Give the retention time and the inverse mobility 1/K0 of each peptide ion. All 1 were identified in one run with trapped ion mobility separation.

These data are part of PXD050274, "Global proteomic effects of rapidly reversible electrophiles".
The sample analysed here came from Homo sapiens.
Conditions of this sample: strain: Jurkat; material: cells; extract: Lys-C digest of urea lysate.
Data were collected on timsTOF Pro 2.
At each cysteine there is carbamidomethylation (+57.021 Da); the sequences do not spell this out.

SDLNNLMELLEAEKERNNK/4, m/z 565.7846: 38.8 min, 1/K0 0.766